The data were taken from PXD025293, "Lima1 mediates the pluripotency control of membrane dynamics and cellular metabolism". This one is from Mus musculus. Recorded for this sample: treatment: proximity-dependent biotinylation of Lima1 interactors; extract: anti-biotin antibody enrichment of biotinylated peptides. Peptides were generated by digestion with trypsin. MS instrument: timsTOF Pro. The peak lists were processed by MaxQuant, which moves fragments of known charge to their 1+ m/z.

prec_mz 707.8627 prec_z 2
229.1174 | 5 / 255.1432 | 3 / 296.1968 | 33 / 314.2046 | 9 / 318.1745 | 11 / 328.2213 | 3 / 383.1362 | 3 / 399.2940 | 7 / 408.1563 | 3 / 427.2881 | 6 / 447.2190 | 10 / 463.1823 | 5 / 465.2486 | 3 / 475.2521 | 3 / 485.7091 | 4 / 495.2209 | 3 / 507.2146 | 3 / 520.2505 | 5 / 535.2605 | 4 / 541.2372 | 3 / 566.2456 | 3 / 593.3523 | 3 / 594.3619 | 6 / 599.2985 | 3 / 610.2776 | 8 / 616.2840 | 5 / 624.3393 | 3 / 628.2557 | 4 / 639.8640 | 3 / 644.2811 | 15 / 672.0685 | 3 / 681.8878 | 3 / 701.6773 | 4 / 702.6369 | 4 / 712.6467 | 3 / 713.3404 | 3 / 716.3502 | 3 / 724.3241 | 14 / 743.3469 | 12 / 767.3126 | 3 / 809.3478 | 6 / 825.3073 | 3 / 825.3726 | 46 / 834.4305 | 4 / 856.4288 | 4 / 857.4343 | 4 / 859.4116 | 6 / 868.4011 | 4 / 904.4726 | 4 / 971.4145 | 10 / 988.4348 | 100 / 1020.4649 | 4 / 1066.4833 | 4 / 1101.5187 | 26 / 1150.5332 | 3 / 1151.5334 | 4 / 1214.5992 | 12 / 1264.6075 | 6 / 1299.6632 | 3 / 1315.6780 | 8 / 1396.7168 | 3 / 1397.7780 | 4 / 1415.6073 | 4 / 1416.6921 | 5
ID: VTLIYTNYENGK
Reliability: very strong, 99%
Modifications: none
Formula: C64H99N15O21
Monoisotopic mass: 1413.7140 Da
Mass error: -2.2 ppm
Organism: Mus musculus
Peptide ends: one end was not made by the enzyme
Marked peaks:
| m/z | ion |
|---|---|
| 988.4348 | y8 |
| 825.3726 | y7 |
| 296.1968 | b3-H2O |
| 1101.5187 | y9 |
| 724.3241 | y6 |
| 1214.5992 | y10 |
| 318.1745 | y3 |
| 971.4145 | y8-NH3 |
| 447.2190 | y4 |
| 314.2046 | b3 |
| 610.2776 | y5 |
| 399.2940 | a4 |
| 427.2881 | b4 |
| 485.7091 | y8-H2O++ |
| 599.2985 | y10-NH3++ |
| 328.2213 | internal-TLI |